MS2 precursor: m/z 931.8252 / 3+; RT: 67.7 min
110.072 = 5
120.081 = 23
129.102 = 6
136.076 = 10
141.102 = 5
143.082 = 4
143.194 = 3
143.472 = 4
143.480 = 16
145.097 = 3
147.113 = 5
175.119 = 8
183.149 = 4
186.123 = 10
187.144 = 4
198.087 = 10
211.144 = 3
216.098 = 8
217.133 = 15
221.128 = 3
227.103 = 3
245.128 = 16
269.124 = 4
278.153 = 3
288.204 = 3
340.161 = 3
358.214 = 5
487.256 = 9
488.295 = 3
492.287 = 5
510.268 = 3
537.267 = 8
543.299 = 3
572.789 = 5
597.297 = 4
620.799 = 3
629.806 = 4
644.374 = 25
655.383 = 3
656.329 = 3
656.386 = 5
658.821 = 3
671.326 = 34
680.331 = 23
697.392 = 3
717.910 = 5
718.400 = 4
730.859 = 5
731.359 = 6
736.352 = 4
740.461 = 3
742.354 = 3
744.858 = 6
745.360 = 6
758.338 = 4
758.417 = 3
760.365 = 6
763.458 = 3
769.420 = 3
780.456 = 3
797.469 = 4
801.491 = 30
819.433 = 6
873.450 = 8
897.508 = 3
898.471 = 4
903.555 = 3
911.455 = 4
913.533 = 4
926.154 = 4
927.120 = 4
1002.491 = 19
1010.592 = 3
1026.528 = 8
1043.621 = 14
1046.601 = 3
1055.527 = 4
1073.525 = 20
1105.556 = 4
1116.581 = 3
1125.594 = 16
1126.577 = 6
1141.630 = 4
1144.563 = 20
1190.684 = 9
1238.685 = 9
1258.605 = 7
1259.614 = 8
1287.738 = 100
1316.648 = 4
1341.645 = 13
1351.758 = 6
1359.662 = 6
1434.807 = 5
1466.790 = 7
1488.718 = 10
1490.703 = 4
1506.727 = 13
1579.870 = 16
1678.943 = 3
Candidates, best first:
  TALSHSYLEAANTFPFIEPLVTLMK (secure)
Modified residues: none; Elemental formula: C130H201N29O37S; Cleavages seen: 16 of 24; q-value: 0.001; Source protein: Condensin complex subunit 1 (dpy-28, Q9U2M1); Position in protein: 296-320; Measured neutral mass: 2792.454 Da; Specificity: one end was not made by the enzyme
Fragment annotation: y11 (1287.738), b13-H2O²⁺ (671.326), y7 (801.491), y11²⁺ (644.374), immonium F (120.081), b13²⁺ (680.331), b11 (1144.563), b10 (1073.525), b9 (1002.491), internal-FP (245.128), internal-FP-CO (217.133), y9 (1043.621), b13-H2O (1341.645), b14 (1506.727), immonium Y (136.076), b14-H2O (1488.718), internal-NT-H2O (198.087), internal-PFIE (487.256), y10 (1190.684), internal-NT (216.098), b10²⁺ (537.267), b8 (873.450), b12+i (1259.614), b12 (1258.605), y1-H2O (129.102), b7 (760.365), b14-NH3²⁺ (745.360), b14-H2O²⁺ (744.858), b13 (1359.662), y12²⁺ (717.910), immonium H (110.072), y1 (147.113), internal-PFI (358.214), y4 (492.287), b11²⁺ (572.789), y12 (1434.807), b12²⁺ (629.806), internal-PL-CO (183.149), prec-NH3³⁺ (926.154), b10-H2O (1055.527), b6 (597.297), internal-AA (143.082), b7-H2O (742.354), internal-PL (211.144), b5 (510.268), a2 (145.097), y2 (278.153), internal-PLVTLM (655.383), internal-PFIEPL (697.392), internal-EP (227.103), b12-H2O²⁺ (620.799)

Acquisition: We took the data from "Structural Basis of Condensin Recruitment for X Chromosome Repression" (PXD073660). Source species: Caenorhabditis elegans. Sample details: treatment: BS3 cross-linking; dose: 0.5 mM BS3; extract: in-gel trypsin digest of cross-linked bands. The peptides result from digestion with trypsin. The experiment used Orbitrap Ascend as its mass spectrometer.